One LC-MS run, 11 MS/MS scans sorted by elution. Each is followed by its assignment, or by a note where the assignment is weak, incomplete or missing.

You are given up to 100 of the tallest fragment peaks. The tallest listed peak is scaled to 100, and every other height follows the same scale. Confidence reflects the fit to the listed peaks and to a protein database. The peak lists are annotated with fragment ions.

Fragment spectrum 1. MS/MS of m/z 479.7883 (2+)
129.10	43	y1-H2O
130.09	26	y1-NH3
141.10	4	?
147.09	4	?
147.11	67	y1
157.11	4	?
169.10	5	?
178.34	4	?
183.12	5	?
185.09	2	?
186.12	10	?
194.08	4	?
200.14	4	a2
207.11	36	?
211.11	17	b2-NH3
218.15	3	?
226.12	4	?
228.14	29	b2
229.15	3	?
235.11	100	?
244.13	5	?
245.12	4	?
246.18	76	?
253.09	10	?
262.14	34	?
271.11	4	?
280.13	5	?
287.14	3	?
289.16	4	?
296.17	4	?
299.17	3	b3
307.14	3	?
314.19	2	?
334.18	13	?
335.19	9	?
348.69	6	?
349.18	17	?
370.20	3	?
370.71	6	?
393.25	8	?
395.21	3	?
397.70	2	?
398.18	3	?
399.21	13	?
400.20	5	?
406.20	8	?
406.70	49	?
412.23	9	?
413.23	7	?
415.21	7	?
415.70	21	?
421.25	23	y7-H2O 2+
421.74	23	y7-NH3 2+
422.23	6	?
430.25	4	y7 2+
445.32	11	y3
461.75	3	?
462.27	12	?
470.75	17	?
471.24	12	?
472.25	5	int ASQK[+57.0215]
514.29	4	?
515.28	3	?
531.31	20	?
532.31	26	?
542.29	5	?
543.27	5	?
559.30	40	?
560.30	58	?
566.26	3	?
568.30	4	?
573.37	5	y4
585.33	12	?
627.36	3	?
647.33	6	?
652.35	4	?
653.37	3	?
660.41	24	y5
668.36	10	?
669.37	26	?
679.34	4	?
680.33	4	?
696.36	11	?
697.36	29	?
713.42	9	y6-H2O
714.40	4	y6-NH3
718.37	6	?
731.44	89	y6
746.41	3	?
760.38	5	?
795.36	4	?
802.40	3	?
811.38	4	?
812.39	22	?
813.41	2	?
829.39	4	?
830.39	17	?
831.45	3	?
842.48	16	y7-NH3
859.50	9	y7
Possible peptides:
1. VQASQK[+57.0215]LK: 75%
2. something else: 25%

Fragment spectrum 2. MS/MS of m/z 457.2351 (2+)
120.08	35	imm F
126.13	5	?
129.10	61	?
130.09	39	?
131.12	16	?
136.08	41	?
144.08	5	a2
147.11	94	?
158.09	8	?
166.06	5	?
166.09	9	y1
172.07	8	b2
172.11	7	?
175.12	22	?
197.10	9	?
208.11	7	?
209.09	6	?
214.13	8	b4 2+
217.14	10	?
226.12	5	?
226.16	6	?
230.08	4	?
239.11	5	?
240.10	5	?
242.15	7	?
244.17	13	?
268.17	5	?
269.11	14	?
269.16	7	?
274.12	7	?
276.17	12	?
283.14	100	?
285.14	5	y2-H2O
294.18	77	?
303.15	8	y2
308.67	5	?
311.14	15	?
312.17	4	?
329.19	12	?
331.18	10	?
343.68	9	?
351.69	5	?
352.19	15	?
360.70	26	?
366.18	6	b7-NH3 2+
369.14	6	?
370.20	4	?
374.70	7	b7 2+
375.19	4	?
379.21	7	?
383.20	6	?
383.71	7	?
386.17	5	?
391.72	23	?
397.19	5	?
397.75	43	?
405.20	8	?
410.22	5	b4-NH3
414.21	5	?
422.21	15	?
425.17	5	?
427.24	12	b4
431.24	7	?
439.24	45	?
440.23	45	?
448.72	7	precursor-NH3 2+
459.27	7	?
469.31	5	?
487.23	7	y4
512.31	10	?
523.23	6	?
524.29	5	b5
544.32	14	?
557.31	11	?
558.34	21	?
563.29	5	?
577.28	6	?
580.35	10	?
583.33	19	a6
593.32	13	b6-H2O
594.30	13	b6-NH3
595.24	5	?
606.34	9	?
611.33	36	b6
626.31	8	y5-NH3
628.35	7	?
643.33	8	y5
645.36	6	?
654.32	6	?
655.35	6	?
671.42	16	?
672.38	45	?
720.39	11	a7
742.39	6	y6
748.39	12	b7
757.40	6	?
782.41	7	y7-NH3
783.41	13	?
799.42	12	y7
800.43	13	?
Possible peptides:
1. NGVRPSHF: 99%
Matched intensity: 19% | Species: Mus musculus

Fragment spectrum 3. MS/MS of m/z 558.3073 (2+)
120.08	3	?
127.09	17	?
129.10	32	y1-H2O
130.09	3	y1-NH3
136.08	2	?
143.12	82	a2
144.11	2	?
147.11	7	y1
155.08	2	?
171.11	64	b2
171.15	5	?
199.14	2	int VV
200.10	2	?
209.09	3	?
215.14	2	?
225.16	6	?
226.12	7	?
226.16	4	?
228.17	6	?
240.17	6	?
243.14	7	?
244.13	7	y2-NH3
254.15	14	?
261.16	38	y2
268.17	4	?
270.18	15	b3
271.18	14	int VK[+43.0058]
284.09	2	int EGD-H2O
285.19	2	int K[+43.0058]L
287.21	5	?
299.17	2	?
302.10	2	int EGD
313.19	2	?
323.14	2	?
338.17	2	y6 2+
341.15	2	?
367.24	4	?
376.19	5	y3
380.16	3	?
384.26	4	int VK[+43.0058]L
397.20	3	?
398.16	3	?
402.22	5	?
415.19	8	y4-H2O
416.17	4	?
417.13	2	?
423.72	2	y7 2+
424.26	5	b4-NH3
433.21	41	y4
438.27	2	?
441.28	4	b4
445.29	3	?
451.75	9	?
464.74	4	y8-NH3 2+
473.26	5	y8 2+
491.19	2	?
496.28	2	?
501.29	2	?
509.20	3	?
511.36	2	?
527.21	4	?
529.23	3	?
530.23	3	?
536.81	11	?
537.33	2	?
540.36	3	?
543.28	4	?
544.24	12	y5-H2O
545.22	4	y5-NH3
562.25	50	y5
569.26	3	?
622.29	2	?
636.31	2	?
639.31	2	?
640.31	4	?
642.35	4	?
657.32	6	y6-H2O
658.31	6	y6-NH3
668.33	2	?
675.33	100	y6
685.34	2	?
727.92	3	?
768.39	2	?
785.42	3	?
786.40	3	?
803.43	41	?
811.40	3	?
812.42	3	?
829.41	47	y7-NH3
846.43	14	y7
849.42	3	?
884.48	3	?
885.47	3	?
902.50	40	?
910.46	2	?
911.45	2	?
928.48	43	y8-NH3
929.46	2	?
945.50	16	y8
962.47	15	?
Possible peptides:
1. AVVK[+43.0058]LEGDNK: 90%
Matched intensity: 66% | Species: Mus musculus

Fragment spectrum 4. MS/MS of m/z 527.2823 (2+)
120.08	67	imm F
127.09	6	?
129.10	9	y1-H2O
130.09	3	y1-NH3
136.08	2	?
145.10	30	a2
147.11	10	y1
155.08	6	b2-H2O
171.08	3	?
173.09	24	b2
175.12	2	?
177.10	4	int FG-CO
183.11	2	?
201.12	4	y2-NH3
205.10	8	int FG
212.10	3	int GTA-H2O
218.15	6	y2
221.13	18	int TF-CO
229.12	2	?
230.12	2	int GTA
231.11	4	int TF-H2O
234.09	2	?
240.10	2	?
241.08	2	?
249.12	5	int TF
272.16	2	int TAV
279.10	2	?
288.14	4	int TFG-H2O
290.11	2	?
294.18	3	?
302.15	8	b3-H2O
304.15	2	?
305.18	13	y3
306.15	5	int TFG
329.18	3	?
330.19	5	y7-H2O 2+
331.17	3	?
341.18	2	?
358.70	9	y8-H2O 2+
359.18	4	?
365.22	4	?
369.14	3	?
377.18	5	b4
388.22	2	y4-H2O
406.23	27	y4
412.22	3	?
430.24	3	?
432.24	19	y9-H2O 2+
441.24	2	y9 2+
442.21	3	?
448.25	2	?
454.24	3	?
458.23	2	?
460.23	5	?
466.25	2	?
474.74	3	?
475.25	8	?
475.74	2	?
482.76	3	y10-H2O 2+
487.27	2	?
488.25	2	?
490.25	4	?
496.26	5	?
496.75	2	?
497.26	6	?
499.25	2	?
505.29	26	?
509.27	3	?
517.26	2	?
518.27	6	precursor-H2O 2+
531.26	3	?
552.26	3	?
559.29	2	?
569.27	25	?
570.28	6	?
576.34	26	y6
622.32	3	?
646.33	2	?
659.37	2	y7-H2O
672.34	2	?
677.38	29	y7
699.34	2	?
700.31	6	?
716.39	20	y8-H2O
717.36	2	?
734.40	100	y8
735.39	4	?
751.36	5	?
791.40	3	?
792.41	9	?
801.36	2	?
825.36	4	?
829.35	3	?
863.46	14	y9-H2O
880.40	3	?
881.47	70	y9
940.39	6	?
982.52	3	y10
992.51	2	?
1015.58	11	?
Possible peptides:
1. ATFGTAVTSAK: 99%
Matched intensity: 70% | Species: Mus musculus

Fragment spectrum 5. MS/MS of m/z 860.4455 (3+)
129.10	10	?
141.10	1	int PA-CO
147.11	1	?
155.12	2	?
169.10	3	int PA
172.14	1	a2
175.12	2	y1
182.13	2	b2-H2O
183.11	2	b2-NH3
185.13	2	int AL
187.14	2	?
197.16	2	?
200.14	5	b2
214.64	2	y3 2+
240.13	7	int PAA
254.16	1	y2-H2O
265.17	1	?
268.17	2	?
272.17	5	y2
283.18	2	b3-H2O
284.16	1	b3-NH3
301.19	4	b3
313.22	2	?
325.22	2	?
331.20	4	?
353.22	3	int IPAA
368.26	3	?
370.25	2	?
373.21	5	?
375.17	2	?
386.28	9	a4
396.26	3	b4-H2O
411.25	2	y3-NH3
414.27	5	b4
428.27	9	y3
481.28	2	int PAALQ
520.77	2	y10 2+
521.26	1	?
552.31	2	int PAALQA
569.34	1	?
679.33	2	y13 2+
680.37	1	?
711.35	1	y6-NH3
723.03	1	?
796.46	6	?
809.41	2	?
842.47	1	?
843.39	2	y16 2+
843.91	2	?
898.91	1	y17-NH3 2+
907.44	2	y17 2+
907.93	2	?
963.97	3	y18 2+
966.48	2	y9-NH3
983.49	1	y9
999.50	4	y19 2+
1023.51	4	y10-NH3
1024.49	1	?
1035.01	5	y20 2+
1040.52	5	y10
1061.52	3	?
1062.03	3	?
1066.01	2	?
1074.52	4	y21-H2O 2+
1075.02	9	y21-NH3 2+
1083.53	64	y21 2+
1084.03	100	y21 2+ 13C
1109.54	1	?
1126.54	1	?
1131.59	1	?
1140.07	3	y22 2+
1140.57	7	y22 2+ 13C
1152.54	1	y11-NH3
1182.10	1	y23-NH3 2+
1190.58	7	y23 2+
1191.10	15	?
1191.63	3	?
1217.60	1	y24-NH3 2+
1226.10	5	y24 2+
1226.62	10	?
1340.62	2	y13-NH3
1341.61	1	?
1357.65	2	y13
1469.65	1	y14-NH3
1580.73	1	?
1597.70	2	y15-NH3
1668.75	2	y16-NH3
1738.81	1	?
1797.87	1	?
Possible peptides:
1. KATIPAALQAQESTEGPGTGQDRPR: 99%
Matched intensity: 76% | Species: Mus musculus

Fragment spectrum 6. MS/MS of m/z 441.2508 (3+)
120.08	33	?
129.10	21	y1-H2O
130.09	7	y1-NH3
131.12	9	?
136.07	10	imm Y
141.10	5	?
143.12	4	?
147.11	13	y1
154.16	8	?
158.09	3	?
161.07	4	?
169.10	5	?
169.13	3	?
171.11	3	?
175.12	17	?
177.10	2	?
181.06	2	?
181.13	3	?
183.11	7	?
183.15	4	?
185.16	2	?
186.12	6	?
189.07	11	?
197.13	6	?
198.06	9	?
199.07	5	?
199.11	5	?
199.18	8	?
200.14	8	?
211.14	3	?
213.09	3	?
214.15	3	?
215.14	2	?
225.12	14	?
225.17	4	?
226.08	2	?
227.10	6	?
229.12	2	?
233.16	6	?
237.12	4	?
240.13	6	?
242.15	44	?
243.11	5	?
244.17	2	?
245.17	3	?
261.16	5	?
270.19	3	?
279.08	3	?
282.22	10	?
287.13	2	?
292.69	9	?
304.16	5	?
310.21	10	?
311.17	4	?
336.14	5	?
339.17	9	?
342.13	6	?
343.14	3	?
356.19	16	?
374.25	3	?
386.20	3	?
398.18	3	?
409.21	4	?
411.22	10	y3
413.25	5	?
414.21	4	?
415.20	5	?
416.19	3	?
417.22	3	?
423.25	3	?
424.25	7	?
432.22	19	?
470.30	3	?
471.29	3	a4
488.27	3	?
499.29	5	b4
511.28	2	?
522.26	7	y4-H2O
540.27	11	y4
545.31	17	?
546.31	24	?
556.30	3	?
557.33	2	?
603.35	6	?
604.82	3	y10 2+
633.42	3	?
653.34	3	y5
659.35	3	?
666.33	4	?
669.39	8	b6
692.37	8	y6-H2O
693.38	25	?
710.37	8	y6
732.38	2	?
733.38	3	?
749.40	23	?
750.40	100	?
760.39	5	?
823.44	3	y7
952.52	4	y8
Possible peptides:
1. LAK[+57.0215]ELGLETYK: 25%
2. [+57.0215]-LAKELGLETYK: 10%
3. something else: 65%

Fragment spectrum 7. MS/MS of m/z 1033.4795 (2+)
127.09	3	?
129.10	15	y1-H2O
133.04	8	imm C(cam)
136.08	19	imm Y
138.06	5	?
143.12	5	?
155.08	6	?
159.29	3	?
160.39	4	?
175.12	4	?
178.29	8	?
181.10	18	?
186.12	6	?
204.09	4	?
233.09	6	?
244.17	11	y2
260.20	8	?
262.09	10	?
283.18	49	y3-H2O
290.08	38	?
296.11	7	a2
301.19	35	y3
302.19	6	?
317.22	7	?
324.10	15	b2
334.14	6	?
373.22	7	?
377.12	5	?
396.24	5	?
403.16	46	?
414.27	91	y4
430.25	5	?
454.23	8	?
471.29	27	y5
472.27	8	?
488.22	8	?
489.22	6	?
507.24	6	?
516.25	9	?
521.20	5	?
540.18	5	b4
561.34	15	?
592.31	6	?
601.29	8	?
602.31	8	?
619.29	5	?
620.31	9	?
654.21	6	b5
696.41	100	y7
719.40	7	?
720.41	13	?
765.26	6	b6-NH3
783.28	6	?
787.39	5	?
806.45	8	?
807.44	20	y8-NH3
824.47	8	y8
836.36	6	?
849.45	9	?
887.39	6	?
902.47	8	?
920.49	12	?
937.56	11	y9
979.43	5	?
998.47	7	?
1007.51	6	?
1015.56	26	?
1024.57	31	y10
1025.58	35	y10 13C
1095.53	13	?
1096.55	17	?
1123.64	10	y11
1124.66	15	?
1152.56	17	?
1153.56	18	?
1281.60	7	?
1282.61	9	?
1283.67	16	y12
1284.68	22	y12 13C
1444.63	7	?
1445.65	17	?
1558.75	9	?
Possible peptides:
1. YC[+57.0215]TDNQC[+57.0215]VSLQPQGLGPK picked at isotope +1: 99%
Matched intensity: 49% | Species: Mus musculus

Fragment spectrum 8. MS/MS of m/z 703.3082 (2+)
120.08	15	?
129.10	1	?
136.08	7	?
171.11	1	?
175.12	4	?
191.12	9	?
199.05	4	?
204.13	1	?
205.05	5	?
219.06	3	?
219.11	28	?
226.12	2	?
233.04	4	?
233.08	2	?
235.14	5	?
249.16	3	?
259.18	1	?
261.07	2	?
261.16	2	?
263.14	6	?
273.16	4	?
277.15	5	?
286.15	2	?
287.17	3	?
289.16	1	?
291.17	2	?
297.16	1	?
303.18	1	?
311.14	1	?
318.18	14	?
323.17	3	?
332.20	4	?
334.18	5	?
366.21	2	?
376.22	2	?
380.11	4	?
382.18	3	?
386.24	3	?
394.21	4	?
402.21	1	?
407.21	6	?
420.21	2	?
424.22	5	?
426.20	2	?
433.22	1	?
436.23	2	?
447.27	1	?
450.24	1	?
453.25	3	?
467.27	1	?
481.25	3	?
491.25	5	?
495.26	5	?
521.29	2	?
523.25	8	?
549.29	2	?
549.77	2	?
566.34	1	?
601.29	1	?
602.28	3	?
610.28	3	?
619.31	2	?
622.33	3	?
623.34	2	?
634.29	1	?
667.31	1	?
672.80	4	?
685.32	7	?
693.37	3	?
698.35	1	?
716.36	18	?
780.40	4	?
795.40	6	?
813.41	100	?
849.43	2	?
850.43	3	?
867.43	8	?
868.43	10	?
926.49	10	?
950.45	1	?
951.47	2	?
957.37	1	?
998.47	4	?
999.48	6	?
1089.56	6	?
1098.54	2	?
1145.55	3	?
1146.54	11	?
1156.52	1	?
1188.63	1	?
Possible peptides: unknown

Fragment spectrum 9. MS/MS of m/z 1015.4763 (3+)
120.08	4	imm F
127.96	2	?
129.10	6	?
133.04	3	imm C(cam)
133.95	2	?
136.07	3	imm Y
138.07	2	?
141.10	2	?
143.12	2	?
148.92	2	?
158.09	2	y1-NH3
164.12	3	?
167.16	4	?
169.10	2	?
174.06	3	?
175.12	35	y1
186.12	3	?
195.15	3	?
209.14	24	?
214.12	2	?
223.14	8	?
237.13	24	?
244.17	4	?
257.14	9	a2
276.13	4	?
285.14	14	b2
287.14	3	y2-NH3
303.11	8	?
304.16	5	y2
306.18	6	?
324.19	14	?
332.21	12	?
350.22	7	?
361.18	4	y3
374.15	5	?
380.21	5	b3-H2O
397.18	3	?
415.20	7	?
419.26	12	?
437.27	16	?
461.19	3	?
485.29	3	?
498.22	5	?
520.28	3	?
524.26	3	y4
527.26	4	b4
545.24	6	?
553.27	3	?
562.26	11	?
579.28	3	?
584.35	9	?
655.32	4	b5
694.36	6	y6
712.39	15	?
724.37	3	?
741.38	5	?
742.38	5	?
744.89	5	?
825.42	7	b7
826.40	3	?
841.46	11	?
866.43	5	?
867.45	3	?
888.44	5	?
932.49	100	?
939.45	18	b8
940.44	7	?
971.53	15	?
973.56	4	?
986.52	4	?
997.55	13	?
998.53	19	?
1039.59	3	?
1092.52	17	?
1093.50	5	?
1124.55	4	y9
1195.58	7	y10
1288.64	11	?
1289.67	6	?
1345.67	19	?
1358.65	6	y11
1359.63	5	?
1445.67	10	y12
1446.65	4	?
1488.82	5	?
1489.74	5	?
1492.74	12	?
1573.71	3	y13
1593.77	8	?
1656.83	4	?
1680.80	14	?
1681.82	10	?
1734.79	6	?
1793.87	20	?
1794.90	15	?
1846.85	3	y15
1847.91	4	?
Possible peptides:
1. HFIEQGINVC[+57.0215]LC[+57.0215]QSYAK[+57.0215]NMGLYGER: 60%
2. HFIEQGINVC[+57.0215]LC[+57.0215]QSYAKNM[+57.0215]GLYGER: 5%
3. something else: 35%

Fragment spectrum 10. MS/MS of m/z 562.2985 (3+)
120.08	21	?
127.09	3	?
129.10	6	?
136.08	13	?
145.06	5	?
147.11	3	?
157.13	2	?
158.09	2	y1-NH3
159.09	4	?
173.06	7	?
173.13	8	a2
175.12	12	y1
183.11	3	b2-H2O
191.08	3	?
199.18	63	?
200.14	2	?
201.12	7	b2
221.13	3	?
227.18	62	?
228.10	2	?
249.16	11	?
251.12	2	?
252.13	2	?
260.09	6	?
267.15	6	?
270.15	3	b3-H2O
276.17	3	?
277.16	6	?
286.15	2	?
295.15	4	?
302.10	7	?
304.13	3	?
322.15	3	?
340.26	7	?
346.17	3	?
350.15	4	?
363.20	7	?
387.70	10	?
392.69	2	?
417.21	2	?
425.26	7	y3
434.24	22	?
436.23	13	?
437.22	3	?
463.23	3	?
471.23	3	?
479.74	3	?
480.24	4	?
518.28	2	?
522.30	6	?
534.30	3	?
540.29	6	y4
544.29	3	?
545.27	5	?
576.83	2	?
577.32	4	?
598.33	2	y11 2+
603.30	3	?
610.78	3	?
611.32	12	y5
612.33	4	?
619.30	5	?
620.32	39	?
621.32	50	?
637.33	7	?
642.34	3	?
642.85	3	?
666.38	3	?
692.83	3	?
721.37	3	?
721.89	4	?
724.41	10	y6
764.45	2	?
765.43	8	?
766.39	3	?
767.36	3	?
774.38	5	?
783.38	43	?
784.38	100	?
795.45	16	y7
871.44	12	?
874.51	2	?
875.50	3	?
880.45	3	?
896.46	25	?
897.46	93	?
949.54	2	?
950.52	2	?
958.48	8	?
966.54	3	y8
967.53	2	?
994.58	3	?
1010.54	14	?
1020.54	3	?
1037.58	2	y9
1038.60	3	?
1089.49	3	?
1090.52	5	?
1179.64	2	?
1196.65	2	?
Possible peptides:
1. LSSAMSAAK[+43.0058]AIADHIR: 30%
2. something else: 70%

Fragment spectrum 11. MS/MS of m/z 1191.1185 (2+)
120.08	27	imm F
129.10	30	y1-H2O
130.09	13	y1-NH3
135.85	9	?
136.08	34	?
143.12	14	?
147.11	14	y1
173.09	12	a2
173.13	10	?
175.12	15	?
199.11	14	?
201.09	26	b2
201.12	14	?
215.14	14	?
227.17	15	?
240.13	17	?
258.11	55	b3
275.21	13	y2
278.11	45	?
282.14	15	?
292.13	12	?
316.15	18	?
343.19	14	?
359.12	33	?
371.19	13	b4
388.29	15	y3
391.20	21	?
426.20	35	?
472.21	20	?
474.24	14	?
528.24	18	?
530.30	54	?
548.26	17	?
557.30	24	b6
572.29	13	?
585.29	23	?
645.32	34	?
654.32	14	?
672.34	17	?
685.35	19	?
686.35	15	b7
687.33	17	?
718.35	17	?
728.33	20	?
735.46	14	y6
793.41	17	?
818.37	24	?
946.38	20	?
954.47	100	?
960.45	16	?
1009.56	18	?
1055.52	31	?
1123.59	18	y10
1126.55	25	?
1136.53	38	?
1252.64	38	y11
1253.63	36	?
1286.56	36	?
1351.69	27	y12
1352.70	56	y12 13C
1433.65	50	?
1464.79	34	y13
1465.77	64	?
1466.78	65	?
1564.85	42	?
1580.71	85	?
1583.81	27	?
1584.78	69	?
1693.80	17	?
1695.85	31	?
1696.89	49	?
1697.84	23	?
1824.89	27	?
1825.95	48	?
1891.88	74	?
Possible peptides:
1. AEGISVEMVIVEDDSAFTVLKK picked at isotope +1: 99%
Matched intensity: 21% | Species: Mus musculus

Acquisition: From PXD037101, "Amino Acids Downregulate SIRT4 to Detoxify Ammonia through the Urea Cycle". The sample was obtained from Mus musculus. Sample details: material: liver; extract: carbamyl-lysine peptide immunoenrichment. Peptides were generated by digestion with trypsin. For these measurements the instrument was Orbitrap Fusion Lumos and fragmentation was done by HCD.